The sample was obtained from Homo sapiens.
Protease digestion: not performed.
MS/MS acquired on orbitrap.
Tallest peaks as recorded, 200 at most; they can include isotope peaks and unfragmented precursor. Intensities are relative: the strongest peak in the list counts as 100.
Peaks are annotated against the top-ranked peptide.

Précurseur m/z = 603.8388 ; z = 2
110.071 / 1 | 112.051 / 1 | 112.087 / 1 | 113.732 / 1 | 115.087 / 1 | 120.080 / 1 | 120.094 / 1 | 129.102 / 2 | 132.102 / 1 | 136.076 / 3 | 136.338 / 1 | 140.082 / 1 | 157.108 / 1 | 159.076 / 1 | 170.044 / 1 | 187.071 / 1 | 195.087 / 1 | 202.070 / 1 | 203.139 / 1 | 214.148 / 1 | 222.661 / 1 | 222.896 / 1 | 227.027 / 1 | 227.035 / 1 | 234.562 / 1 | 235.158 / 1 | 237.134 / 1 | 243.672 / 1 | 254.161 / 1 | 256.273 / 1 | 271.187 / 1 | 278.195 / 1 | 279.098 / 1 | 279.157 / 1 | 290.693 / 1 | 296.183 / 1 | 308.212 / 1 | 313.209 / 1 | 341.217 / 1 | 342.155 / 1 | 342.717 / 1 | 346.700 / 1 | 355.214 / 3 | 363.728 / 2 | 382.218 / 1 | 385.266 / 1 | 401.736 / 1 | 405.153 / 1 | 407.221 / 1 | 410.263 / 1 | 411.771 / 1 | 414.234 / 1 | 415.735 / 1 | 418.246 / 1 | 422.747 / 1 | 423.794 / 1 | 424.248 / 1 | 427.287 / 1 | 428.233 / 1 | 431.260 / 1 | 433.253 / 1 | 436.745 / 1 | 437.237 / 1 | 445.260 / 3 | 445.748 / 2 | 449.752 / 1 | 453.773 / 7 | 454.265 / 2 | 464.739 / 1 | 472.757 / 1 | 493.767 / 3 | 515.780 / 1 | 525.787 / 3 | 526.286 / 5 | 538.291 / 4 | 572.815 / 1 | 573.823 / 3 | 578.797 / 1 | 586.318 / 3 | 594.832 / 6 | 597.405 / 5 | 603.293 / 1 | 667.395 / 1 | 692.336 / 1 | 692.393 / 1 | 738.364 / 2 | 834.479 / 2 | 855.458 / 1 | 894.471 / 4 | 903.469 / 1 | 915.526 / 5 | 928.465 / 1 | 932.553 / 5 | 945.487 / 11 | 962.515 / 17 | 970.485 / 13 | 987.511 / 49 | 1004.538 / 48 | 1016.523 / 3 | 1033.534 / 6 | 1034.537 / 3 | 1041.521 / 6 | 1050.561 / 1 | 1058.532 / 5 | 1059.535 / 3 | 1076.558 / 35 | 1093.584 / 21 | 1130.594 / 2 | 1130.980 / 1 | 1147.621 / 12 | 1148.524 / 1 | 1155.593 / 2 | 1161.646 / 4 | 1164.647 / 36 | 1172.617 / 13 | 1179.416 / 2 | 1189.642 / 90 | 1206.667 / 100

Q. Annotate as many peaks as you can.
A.
m/z 112.087: Imm-R-NH3
m/z 132.102: y1
m/z 136.076: Imm-Y
m/z 203.139: y2
m/z 290.693: b4-NH3 2+
m/z 296.183: b2-NH3
m/z 313.209: b2
m/z 355.214: b5-NH3 2+
m/z 363.728: b5 2+
m/z 436.745: b6-NH3 2+
m/z 445.260: b6 2+
m/z 493.767: b7-H2O 2+
m/z 525.787: y8 2+
m/z 538.291: b8 2+
m/z 594.832: p-H2O 2+
m/z 597.405: b4
m/z 738.364: y6
m/z 894.471: y7
m/z 987.511: b7-NH3
m/z 1004.538: b7
m/z 1033.534: y8-NH3
m/z 1034.537: y8-NH3 iso1
m/z 1050.561: y8
m/z 1206.667: p

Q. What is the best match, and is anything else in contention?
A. RRRKEYDAL (very strong)

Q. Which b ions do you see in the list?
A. b2, b4, b5, b6, b7 and b8.

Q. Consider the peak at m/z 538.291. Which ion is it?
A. The ion observed at m/z 538.291 is b8 2+. It represents the first 8 residues (RRRKEYDA), charge 2+.

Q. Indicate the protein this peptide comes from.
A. Leucine-rich repeat-containing protein 59 (LRRC59, Q96AG4), residues 198 to 206.

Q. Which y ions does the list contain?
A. y1, y2, y6, y7 and y8.